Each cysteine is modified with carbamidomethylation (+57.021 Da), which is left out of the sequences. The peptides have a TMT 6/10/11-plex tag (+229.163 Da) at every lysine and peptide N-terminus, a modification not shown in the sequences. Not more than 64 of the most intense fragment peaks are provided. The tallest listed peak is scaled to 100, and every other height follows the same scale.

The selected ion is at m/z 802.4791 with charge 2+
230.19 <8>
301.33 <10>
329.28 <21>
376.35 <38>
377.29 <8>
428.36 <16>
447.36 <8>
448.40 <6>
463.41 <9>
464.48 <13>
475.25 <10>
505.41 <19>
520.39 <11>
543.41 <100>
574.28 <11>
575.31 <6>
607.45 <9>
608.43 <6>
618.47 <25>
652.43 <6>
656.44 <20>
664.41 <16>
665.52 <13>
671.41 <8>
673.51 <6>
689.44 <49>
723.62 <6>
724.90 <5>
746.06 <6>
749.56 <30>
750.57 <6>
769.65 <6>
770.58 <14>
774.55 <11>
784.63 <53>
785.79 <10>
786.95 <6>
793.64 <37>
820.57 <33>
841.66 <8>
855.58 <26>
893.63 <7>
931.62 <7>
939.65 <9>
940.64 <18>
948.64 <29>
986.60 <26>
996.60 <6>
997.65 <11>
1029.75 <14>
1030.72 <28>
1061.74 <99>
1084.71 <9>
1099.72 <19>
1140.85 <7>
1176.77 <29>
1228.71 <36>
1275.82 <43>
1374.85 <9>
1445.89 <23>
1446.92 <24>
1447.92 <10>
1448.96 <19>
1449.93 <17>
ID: VVDLQAMLEK, probability 99%
Formula: C66[13C]8H128N14[15N]2O20S; Calculated monoisotopic mass: 1602.9421 Da; Explained intensity: 61%; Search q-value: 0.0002; Precursor neutral mass: 1602.944 Da; Residues the ladder does not order: none
Annotated peaks:
b3: 543.41
y7: 1061.74
b5: 784.63
y9: 1275.82
y1: 376.35
precursor-H2O 2+: 793.64
b9: 1228.71
y5: 820.57
y4: 749.56
y6: 948.64
y8: 1176.77
b6: 855.58
b7: 986.60
y3: 618.47
b1: 329.28
b4: 656.44
y2: 505.41
b8: 1099.72
b2: 428.36
b5 isotope: 785.79
a1: 301.33
y1 isotope: 377.29
y6-NH3: 931.62
y4 isotope: 750.57

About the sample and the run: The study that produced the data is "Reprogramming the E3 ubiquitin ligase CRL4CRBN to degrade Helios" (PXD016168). The sample material stems from Homo sapiens. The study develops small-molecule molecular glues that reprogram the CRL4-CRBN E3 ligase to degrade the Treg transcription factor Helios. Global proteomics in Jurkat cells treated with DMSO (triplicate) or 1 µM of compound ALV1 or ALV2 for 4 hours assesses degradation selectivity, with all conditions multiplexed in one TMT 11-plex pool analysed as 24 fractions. The sample: run type: fraction series; strain: Jurkat; material: cells; health: T-cell acute lymphoblastic leukemia cell line; time: 4 hours; tmt channels: vehicle (DMSO) x3, ALV1 1 µM, ALV2 1 µM; fraction: 16. Cleavage enzyme: trypsin. Fragment spectra were generated by CID and measured on Orbitrap Fusion Lumos. Fragments were measured at unit resolution, so match them within 0.5 m/z.